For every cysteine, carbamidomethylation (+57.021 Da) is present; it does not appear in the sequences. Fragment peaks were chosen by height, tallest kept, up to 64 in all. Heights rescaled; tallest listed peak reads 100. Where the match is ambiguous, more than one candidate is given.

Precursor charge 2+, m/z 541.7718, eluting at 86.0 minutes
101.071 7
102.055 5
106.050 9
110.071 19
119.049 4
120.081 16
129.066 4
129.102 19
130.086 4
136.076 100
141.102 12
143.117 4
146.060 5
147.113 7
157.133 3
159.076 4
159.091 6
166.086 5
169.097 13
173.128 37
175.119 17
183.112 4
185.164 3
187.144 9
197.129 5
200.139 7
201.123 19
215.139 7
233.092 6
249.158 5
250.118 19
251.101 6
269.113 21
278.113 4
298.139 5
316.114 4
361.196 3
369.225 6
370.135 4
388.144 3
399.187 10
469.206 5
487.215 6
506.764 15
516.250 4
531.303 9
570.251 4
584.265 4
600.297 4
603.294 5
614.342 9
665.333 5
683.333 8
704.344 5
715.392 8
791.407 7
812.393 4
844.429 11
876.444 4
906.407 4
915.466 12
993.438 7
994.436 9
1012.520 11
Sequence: GGGSEVITIYS
Confidence: very strong, 99%
Modified residues: none; Chemical formula: C47H75N11O18; Monoisotopic mass: 1081.5292 Da; Intensity explained: 28%; Cleavages seen: 5 of 10; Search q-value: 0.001; Organism: Mus musculus; Measured neutral mass: 1081.529 Da; Residues the ladder does not order: G1-E5, T8-I9
What each peak is: 106.050 -> y1 +S, 269.113 -> y2 +Y, 388.144 -> b5, 487.215 -> b6 +V, 600.297 -> b7 +I, 251.101 -> y2-H2O, 370.135 -> b5-H2O, 469.206 -> b6-H2O, 683.333 -> b8-H2O, 102.055 -> E immonium, 136.076 -> Y immonium

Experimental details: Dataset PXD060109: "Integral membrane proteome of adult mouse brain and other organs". Species: Mus musculus. Enzymatic digestion was performed using trypsin.